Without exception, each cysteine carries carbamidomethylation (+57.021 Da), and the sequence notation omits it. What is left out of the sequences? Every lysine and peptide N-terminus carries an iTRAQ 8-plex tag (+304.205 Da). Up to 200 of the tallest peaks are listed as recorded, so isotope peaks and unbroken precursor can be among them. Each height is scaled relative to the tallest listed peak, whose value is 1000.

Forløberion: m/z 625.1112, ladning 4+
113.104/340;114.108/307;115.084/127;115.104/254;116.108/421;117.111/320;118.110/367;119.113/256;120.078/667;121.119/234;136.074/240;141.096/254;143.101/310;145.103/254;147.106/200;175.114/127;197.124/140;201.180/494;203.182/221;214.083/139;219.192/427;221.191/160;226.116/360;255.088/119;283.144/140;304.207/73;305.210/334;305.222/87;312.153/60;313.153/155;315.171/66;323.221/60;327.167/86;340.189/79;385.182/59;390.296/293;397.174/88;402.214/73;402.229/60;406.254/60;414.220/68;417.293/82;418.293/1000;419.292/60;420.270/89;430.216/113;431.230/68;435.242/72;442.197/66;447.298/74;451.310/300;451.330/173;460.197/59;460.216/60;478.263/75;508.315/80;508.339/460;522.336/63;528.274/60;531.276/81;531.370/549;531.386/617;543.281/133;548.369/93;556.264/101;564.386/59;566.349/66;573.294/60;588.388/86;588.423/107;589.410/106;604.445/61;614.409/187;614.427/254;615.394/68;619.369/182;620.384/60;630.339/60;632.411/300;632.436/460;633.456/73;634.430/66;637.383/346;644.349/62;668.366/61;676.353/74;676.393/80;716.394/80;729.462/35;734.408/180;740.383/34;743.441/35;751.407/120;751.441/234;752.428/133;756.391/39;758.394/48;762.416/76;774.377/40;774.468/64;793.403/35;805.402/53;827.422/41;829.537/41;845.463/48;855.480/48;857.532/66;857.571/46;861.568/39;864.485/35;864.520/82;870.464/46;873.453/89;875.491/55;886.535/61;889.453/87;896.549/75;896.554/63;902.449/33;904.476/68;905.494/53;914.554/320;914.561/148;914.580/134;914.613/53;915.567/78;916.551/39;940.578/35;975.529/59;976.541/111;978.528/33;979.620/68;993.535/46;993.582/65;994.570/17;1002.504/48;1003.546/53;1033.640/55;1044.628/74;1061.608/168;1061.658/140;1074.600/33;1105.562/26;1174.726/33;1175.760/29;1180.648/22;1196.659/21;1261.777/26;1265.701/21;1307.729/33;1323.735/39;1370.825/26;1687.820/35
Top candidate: ILTPQGFISGSVEINEGK 0.99
Chemical formula: C98[13C]14H185N27[15N]2O34
Calculated monoisotopic mass: 2496.4049 Da
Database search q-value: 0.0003
Order taken from the database: P4-Q5, F7-I8, S9-V12, I14-N15
Fragment ions: b1 at 418.29; b2 at 531.39; b3 at 632.44; y2 at 508.34; tag reporter at 116.11; tag reporter at 118.11; y3 at 637.38; tag reporter at 113.10; tag reporter at 117.11; tag reporter at 114.11; y1 at 451.31; a1 at 390.30; tag reporter at 119.11; tag reporter at 115.10; b3-H2O at 614.43; tag reporter at 121.12; y3-H2O at 619.37; y4-NH3 at 734.41; b6 at 914.56; y6-NH3 at 976.54; internal-TPQ at 327.17; y5 at 864.52; b6 M+1 at 915.57; b6-H2O at 896.55; b5 at 857.53; a3 at 604.45; b1 M+1 at 419.29; y6-H2O at 975.53; y6 at 993.54; b8 at 1174.73; y7-H2O at 1074.60

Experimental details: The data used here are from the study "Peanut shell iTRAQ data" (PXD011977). The sample analysed here came from Arachis hypogaea. Sample conditions: run type: fraction series; material: shell; extract: high-pH reversed-phase peptide fraction; itraq channels: mixed treatment conditions. Enzyme: trypsin. Tandem mass spectra were obtained on TripleTOF 5600.